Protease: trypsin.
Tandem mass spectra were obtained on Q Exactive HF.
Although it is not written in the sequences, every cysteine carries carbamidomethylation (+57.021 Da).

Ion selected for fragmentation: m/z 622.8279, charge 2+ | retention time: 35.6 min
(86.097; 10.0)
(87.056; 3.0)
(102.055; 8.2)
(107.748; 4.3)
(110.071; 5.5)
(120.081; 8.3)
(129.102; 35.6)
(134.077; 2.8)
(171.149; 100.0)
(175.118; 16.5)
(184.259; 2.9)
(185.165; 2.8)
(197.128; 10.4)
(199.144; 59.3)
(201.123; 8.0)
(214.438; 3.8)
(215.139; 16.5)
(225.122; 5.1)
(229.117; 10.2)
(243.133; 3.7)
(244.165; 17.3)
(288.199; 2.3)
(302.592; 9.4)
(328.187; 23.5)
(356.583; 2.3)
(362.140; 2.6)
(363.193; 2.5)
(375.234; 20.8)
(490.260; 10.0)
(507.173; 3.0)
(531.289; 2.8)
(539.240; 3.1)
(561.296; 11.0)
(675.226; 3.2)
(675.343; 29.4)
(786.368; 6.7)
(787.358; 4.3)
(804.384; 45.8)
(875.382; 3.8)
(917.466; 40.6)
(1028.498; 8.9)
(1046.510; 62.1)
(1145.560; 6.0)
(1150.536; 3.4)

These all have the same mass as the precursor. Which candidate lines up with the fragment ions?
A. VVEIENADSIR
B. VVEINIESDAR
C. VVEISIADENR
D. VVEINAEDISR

Answer: A
Tally of matched b and y ions: 11 for A, 7 for B, 7 for C and 9 for D.

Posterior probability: 0.99
Ion assignments:
  86.10 Imm-L/I
  87.06 Imm-N
  102.06 Imm-E
  171.15 a2
  175.12 y1
  199.14 b2
  201.12 int. SI
  215.14 int. EI-CO
  225.12 int. EI-H2O
  229.12 int. VE
  243.13 int. EI
  288.20 y2
  328.19 b3
  375.23 y3
  490.26 y4
  561.30 y5
  675.34 y6
  786.37 y7-H2O
  787.36 y7-NH3
  804.38 y7
  917.47 y8
  1028.50 y9-H2O
  1046.51 y9